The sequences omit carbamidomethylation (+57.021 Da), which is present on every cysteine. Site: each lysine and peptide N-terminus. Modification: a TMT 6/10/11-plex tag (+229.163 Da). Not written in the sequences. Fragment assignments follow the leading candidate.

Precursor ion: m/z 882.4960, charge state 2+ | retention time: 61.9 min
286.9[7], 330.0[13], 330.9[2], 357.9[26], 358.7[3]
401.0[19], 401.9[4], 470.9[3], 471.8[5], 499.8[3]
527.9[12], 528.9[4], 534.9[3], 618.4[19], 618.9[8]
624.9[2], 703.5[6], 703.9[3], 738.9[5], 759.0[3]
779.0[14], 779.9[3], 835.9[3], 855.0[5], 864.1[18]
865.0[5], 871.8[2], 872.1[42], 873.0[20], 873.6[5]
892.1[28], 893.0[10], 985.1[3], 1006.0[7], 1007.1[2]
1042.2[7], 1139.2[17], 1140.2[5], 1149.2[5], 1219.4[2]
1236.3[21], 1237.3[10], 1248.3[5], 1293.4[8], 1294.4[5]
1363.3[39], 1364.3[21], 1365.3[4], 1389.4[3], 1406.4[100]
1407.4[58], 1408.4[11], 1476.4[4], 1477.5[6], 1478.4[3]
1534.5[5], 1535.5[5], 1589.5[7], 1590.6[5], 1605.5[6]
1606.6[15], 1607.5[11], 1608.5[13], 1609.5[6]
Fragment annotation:
1406.4	y14
1407.4	y14 M+1
872.1	y8
1363.3	b13
892.1	b8
357.9	b2
1364.3	b13 M+1
1236.3	y12
873.0	y8 M+1
401.0	y3
618.4	y12^2
864.1	a8
1139.2	y11
779.0	b7
330.0	a2
527.9	b4
1237.3	y12 M+1
893.0	b8 M+1
1293.4	y13
1589.5	b15
1042.2	y10
286.9	b1
703.5	y14^2
1477.5	y15
1140.2	y11 M+1
1248.3	b12
855.0	y8-NH3
1590.6	b15 M+1
1294.4	y13 M+1
1149.2	b11
401.9	y3 M+1
1476.4	b14
528.9	b4 M+1
779.9	b7 M+1
1478.4	y15 M+1
985.1	y9
470.9	b3
759.0	y7
1389.4	y14-NH3
1219.4	y12-NH3
624.9	b5
Possible sequences:
#1 GAP[Oxidation]GPPGLP[Oxidation]GSVDLLR, probability 0.90
Elemental formula: C75[13C]4H131N20[15N]O24
Theoretical neutral mass: 1762.9780 Da
Mass error: -0.3 ppm
Intensity explained: 82%
Precursor neutral mass: 1762.977 Da
Order not shown by the fragments: G10-S11

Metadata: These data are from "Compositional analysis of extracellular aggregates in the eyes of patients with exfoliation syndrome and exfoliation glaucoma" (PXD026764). Organism of origin: Homo sapiens. Capsules decellularized, lysed in SDS, S-trap trypsin digestion, TMT 11-plex labeling, pH 9 reversed-phase step elution by ACN percentage, then low-pH C18 nanoLC on Orbitrap Fusion with MS3 reporter detection. Conditions of this sample: material: lens capsule; fraction: 23% acetonitrile elution step. Protease for the digest: trypsin. Instrument = Orbitrap Fusion; fragmentation = CID. MS2 resolution: low (0.5 m/z tolerance).